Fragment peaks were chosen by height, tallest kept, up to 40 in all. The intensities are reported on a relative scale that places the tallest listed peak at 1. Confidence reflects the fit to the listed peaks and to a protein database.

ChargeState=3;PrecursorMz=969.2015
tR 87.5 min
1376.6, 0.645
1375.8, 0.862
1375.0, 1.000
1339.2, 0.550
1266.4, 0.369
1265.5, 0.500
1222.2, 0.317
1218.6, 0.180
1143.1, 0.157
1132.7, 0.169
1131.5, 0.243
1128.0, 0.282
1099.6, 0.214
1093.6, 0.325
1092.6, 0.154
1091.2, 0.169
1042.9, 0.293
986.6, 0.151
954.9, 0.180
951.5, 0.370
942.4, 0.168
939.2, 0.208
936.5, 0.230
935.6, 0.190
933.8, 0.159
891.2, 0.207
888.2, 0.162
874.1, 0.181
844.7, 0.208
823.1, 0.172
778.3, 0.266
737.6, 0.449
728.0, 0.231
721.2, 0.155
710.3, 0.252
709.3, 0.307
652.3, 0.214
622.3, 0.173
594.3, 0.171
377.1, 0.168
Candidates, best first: {"[+229.1629]-FSSAVGLVTIVEC[+57.0215]C[+57.0215]PVLLGPPLLGR, carrying a sodium ion in place of a proton (+21.982 Da) at an undetermined site": "tentative"}
What each peak is: y6 (652.3) | y7 (709.3) | y9 (935.6) | y11 (1131.5) | y21²⁺ (1143.1) | y24²⁺ (1265.5) | b1 (377.1) | b4 (622.3) | b5 (721.2) | b6 (778.3) | b7 (891.2) | b12²⁺ (728.0) | b14²⁺ (888.2) | b15²⁺ (936.5) | b17²⁺ (1042.9) | b19²⁺ (1128.0)

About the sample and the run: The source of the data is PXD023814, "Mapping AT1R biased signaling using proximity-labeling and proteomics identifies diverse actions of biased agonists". The sample under study is from Homo sapiens. Proteolysis: trypsin. The technique used to fragment the peptides was CID. Fragment masses are of low resolution, good to about 0.5 m/z.